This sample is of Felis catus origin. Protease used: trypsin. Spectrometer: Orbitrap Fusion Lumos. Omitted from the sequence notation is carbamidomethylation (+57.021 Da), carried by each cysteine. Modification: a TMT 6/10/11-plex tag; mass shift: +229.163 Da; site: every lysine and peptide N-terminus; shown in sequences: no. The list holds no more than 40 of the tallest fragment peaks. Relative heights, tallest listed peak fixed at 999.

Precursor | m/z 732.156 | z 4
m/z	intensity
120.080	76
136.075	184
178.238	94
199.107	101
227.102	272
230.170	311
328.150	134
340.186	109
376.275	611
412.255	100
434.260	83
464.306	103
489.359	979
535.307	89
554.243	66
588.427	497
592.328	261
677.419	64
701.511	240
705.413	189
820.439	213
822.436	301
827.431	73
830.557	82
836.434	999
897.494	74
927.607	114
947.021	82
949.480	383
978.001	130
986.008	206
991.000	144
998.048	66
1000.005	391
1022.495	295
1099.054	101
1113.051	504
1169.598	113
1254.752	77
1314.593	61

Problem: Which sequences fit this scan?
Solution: GFTGIDSDYEKPETPELVLK
Assignment confidence: firm

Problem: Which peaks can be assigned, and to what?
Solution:
m/z 120.08: imm(F)
m/z 136.08: imm(Y)
m/z 199.11: int TP
m/z 227.10: int PE
m/z 230.17: intact tag
m/z 328.15: int PET
m/z 340.19: int PEL
m/z 376.28: y1+
m/z 434.26: b2+
m/z 464.31: y6++
m/z 489.36: y2+
m/z 535.31: b3+
m/z 554.24: int PETPE
m/z 588.43: y3+
m/z 592.33: b4+
m/z 677.42: a5+
m/z 701.51: y4+
m/z 705.41: b5+
m/z 820.44: b6+
m/z 827.43: b11-H2O++
m/z 830.56: y5+
m/z 836.43: b11++
m/z 927.61: y6+
m/z 949.48: b13++
m/z 991.00: b14-H2O++
m/z 1000.01: b14++
m/z 1022.50: b8+
m/z 1113.05: b16++
m/z 1169.60: b17++
m/z 1254.75: y9+
m/z 1314.59: b10+

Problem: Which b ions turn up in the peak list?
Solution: b2, b3, b4, b5, b6, b8, b10, b11, b13, b14, b16 and b17.

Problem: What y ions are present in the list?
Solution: y1, y2, y3, y4, y5, y6 and y9.